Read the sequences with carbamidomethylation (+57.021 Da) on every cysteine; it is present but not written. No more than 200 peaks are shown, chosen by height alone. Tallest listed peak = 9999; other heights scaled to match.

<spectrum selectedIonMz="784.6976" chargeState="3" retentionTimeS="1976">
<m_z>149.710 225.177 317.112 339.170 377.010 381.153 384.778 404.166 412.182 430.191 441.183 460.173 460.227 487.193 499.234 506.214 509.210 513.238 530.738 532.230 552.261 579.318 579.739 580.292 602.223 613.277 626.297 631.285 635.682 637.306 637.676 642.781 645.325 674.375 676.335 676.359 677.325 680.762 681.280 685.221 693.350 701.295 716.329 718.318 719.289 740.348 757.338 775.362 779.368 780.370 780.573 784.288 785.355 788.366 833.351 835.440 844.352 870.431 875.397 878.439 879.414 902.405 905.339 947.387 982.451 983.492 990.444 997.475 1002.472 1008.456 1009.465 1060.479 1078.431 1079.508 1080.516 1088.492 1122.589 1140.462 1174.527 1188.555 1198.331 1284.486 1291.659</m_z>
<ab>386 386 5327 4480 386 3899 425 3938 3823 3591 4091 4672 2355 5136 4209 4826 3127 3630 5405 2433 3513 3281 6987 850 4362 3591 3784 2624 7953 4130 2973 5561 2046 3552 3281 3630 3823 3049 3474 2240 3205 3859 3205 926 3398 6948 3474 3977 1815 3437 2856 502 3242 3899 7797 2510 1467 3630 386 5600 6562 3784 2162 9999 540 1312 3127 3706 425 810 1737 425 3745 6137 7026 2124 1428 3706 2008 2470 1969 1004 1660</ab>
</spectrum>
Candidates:
1. NASMQVSDNLNVAEGENSTMLK (0.99)
Elemental formula: C94H158N28O38S2 | Precursor mass error: -1.0 ppm | Explained intensity: 28% | Bonds covered: 12 of 21 | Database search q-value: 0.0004 | Species: Chlamydomonas reinhardtii | Observed mass: 2351.071 Da
Matched peaks: 317.112 = internal-SDN, 404.166 = b4, 430.191 = internal-QVSD, 579.318 = y5, 613.277 = b6-H2O, 631.285 = b6, 676.335 = y6-NH3, 693.350 = y6, 701.295 = b7-NH3, 718.318 = b7, 833.351 = b8, 879.414 = y8, 947.387 = b9, 990.444 = y9-H2O, 1008.456 = y9, 1060.479 = b10, 1079.508 = y10, 1080.516 = y10 iso1, 1174.527 = b11

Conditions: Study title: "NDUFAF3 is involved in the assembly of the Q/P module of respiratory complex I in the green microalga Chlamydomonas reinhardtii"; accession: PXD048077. The sample under study is from Chlamydomonas reinhardtii. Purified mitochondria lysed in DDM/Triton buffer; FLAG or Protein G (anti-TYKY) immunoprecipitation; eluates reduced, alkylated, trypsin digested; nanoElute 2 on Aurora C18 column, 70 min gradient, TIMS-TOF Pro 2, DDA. The sample: material: purified mitochondria; extract: immunoprecipitation eluate. Proteins were proteolysed with trypsin. Spectrometer: Q Exactive.